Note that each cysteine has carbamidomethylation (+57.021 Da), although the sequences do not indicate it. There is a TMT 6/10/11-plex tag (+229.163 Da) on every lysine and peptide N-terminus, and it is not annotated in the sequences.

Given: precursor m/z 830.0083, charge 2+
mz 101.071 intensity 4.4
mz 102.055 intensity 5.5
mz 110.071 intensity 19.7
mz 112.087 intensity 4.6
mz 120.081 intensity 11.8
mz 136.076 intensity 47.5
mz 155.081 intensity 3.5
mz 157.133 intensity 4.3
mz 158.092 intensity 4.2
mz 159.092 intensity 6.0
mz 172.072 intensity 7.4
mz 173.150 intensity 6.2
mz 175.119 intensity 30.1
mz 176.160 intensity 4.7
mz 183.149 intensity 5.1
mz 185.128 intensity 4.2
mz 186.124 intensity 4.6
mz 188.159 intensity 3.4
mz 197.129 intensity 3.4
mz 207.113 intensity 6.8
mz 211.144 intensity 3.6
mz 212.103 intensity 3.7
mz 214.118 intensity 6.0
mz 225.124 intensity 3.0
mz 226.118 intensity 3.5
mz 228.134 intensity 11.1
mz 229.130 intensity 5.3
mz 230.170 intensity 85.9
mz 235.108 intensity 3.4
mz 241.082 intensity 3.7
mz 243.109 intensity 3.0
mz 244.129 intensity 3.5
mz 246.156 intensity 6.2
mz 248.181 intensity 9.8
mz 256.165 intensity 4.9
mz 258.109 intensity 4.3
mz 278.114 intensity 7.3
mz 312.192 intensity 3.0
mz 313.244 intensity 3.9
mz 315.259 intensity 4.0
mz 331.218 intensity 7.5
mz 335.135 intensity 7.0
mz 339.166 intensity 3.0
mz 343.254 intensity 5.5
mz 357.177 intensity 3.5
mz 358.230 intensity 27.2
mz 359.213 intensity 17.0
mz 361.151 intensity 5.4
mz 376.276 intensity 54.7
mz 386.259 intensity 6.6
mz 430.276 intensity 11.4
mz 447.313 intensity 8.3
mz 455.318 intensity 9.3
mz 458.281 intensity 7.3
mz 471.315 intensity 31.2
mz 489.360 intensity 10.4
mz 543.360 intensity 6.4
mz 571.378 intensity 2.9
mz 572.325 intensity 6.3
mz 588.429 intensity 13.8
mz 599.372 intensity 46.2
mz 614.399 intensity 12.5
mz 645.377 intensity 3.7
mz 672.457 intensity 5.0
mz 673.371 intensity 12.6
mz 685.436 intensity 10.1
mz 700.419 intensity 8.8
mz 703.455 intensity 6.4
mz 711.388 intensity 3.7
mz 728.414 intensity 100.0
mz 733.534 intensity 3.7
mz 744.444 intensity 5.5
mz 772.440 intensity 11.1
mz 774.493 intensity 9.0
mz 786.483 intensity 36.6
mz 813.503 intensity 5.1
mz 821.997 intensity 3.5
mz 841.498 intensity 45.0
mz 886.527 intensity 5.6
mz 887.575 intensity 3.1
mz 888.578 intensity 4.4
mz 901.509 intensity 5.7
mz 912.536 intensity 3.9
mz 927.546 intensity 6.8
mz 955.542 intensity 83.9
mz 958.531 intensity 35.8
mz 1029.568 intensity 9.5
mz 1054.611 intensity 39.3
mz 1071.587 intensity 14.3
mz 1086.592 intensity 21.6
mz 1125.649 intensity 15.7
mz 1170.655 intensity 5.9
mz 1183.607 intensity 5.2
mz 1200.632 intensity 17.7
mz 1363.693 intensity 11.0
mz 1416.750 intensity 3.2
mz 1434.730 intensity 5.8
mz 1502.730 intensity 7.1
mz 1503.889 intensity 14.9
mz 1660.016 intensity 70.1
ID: EVNTVLADVIK
Est. probability: 90%
Other possibilities: -
Chemical formula: C69[13C]8H133N15[15N]2O22 | Explained intensity: 21% | Cleavages seen: 10 of 10 | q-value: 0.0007 | Source protein: VPS35 endosomal protein-sorting factor-like (VPS35L, Q7Z3J2) | Protein positions: 521-531 | Measured neutral mass: 1658.002 Da | Order not shown by the fragments: none
What each peak is:
102.055	E immonium
230.170	tag ion
331.218	a1
359.213	b1
376.276	y1
458.281	b2
489.360	y2
572.325	b3
588.429	y3
645.377	a4
673.371	b4
703.455	y4
744.444	a5
772.440	b5
774.493	y5
887.575	y6
1071.587	b8
1170.655	b9

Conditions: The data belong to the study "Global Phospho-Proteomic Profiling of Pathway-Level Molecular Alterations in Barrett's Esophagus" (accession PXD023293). This one is from Homo sapiens. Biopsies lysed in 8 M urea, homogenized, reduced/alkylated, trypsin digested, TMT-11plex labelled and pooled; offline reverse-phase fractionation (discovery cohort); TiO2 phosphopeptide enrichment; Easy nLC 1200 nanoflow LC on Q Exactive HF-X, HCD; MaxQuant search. Experimental condition: material: esophageal biopsy; multiplexed: Barrett's esophagus, paired adjacent normal and non-Barrett's control biopsies. Cleaved with trypsin. Source instrument: Q Exactive HF-X. Fragments with a clear isotope pattern were recalculated as singly charged ions.